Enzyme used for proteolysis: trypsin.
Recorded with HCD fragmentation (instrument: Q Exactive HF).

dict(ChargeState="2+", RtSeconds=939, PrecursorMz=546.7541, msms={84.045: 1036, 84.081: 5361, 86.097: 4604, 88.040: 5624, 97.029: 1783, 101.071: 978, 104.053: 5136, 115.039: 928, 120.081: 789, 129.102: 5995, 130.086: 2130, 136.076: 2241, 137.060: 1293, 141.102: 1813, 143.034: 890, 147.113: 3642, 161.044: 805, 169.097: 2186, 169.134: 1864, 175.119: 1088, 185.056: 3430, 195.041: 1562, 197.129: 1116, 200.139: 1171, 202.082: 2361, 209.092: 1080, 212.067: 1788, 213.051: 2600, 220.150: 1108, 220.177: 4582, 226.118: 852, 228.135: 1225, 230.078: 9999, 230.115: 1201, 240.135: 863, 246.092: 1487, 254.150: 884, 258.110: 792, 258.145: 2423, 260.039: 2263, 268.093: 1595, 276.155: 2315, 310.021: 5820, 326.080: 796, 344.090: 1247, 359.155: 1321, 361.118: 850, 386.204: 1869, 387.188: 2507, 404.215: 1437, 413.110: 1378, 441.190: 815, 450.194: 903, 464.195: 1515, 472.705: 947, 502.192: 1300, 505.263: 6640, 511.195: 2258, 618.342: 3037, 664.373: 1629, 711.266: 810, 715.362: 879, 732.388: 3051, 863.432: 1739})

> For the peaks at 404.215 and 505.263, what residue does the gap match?
The gap equals 101.048 and corresponds to threonine (T), which has a residue mass of 101.048.

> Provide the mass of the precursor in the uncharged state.
In daltons, 1091.494, from (m/z − 1.00728) × 2.

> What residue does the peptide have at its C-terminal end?
Lysine (K)

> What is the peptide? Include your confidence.
DNMNITQEK - 99%

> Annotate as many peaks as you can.
230.078 b2
505.263 y4
129.102 y1-18
88.040 a1
84.081 imm K-17
104.053 imm M
86.097 imm L/I
147.113 y1
732.388 y6
618.342 y5
213.051 b2-17
387.188 y3-17
258.145 y2-18
202.082 a2
276.155 y2
130.086 y1-17
386.204 y3-18
212.067 b2-18
863.432 y7
246.092 internal-NM
404.215 y3
359.155 internal-TQE
344.090 b3-17
228.135 internal-NI
230.115 internal-TQ
200.139 internal-NI-28
84.045 imm E-18
101.071 imm Q
715.362 y6-17
361.118 b3
258.110 internal-QE

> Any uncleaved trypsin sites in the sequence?
Missed cleavages: none.

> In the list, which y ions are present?
y1, y2, y3, y4, y5, y6 and y7.

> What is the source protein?
Pfmc-2TM Maurer's cleft two transmembrane protein (PF3D7_0701600, A0A5K1K8N5), residues 89 to 97; number of other genes with the same peptide: 6.